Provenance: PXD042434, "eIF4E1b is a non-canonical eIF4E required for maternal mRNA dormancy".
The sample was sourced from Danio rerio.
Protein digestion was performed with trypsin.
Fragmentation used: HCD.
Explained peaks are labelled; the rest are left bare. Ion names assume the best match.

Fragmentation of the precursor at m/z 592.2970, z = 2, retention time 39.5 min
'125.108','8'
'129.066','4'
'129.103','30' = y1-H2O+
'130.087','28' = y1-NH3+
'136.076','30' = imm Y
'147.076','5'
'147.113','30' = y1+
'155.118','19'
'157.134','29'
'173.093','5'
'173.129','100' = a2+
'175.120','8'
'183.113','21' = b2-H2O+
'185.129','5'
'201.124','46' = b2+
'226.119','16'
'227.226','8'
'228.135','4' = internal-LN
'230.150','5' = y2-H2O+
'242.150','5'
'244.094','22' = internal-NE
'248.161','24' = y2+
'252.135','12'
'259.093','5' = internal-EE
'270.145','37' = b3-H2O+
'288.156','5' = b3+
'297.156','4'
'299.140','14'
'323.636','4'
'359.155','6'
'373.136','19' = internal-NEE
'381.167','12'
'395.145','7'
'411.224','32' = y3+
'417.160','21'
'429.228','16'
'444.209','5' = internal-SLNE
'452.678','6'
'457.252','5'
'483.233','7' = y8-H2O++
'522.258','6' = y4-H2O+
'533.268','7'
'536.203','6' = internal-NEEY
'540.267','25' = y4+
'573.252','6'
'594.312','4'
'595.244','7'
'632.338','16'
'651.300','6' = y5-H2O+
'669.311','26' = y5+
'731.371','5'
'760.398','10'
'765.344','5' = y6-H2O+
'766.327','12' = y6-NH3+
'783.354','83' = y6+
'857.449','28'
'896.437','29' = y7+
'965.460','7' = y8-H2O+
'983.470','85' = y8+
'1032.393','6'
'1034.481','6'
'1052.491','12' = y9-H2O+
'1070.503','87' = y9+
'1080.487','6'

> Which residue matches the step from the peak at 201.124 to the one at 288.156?
Gap of 87.032 observed, consistent with residue mass 87.032 for serine (S).

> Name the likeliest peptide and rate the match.
LSSLNEEYTK, 0.99

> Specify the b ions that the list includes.
b2 and b3.

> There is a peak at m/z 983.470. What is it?
For m/z 983.470, the assignment is y8+: the last 8 residues (SLNEEYTK), charge 1+.